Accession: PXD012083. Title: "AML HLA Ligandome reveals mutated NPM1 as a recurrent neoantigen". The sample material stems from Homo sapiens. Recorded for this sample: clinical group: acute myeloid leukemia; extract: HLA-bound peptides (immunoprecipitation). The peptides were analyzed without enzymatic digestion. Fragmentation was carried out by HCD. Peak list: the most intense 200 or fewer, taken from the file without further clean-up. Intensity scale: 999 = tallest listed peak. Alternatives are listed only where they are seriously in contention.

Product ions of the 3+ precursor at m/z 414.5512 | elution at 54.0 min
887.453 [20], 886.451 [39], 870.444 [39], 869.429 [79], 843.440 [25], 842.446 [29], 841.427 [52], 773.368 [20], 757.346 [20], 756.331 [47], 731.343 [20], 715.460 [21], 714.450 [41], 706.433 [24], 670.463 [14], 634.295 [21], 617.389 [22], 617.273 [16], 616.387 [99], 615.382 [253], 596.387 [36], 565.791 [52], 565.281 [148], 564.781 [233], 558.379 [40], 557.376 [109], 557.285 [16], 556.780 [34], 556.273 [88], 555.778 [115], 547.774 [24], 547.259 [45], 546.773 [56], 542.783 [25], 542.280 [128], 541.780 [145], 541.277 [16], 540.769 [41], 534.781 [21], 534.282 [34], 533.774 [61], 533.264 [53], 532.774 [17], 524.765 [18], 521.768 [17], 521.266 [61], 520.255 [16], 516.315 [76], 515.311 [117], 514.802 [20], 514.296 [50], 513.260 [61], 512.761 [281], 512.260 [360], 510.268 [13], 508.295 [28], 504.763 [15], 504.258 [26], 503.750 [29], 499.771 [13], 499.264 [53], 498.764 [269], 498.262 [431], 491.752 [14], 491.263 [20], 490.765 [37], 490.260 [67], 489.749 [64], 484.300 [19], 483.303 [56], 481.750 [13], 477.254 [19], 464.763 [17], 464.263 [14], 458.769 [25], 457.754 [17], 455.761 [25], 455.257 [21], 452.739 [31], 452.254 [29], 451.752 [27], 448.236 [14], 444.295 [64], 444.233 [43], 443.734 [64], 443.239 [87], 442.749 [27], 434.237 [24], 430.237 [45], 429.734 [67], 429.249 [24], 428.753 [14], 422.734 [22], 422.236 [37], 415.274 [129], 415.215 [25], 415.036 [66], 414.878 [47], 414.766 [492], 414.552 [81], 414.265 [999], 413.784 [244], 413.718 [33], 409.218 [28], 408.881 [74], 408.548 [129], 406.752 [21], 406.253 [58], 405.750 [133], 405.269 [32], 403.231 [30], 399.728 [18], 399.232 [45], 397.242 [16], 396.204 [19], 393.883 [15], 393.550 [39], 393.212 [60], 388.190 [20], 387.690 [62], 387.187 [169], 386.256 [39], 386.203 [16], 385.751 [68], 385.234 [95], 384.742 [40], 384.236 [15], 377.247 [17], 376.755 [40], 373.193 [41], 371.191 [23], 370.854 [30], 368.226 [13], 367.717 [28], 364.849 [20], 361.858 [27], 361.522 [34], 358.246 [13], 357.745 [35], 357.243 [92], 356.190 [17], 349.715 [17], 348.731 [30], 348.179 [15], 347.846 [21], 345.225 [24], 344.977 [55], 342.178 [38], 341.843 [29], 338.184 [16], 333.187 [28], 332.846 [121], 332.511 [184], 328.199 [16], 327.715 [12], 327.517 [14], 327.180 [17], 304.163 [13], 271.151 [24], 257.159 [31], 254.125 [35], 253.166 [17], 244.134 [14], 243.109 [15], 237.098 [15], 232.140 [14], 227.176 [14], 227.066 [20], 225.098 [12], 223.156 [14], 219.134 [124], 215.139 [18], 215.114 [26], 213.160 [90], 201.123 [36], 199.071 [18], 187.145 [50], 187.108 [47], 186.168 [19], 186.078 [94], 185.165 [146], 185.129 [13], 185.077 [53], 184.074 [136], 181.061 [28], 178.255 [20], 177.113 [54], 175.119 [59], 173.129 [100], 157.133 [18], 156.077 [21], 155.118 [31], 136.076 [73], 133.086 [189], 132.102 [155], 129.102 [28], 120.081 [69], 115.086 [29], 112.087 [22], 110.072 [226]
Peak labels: 132.102 [y1], 219.134 [y2], 356.190 [y3], 508.295 [y8^2], 227.066 [b2], 617.273 [b5], 773.368 [b6], 387.187 [b6^2], 886.451 [b7], 443.734 [b7^2], 512.260 [b8^2], 555.778 [b9^2], 201.123 [y2-H2O], 338.184 [y3-H2O], 464.263 [y7-NH3^2], 756.331 [b6-NH3], 869.429 [b7-NH3], 503.750 [b8-NH3^2], 546.773 [b9-H2O^2], 547.259 [b9-NH3^2], 199.071 [a2], 408.548 [prec-H2O^3], 414.552 [prec^3], 110.072 [immonium H], 112.087 [immonium R-NH3], 136.076 [immonium Y], 387.690 [b6^2 M+1], 388.190 [b6^2 M+2], 408.881 [prec-H2O^3 M+1], 409.218 [prec-H2O^3 M+2], 444.233 [b7^2 M+1], 512.761 [b8^2 M+1], 513.260 [b8^2 M+2], 887.453 [b7 M+1]
Top candidate: (pyro)-QDAYRRIHSL
How sure: very high, 98%
Modified residues: cyclisation to pyroglutamate on the N-terminus
Chemical formula: C54H84N18O16
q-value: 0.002
Order not shown by the fragments: Q1-D2, A3-R5